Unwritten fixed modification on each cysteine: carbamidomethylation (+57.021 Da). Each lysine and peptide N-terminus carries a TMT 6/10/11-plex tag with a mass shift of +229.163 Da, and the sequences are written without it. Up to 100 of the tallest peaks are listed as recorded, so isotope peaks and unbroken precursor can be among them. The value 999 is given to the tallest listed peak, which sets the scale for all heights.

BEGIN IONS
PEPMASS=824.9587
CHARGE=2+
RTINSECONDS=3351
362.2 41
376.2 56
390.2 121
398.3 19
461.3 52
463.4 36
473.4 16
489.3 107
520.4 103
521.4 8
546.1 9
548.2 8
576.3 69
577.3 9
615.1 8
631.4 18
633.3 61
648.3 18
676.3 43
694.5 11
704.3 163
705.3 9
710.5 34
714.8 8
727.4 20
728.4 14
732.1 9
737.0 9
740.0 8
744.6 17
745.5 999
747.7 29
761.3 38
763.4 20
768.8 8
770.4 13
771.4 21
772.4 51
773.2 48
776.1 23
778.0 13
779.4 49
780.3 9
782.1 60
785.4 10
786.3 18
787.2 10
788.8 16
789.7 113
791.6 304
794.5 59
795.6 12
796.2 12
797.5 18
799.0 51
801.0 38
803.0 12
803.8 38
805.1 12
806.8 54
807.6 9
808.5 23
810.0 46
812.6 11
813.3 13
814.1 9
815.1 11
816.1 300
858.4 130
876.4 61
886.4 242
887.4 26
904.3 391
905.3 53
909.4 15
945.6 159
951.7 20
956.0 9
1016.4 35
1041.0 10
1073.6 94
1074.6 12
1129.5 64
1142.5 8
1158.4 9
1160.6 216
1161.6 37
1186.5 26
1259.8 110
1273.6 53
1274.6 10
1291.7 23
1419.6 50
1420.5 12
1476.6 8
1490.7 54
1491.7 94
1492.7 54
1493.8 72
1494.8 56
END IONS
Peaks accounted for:
376.2,y(1)
463.4,y(2)
520.4,y(3)
745.5,y(5)
858.4,y(6)
945.6,y(7)
1016.4,y(8)
1073.6,y(9)
1160.6,y(10)
1259.8,y(11)
390.2,b(1)
489.3,b(2)
576.3,b(3)
633.3,b(4)
704.3,b(5)
791.6,b(6)
904.3,b(7)
1129.5,b(9)
1186.5,b(10)
1273.6,b(11)
727.4,y(5)-18
886.4,b(7)-18
362.2,a(1)
461.3,a(2)
676.3,a(5)
876.4,a(7)
816.1,precursor-18^2
521.4,y(3)+i
577.3,b(3)+i
705.3,b(5)+i
887.4,b(7)-18+i
905.3,b(7)+i
1074.6,y(9)+i
1161.6,y(10)+i
1274.6,b(11)+i
Candidate peptides:
1) CVSGASLPQGSK (99%)
Modifications: only the fixed ones
Formula: C64[13C]8H123N17[15N]2O22S
Calculated monoisotopic mass: 1647.9020 Da
Explained intensity: 72%
Backbone bonds with an ion: 10 of 11
From protein: Isoform 2 of MAP/microtubule affinity-regulating kinase 4 (Mark4, Q8CIP4-2)
Protein positions: 640-651
Neutral mass: 1647.903 Da

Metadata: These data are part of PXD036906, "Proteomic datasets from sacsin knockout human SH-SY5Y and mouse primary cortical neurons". The material is from Mus musculus. The sample was digested using trypsin. Fragmentation type: CID. Fragment masses are of low resolution, good to about 0.5 m/z.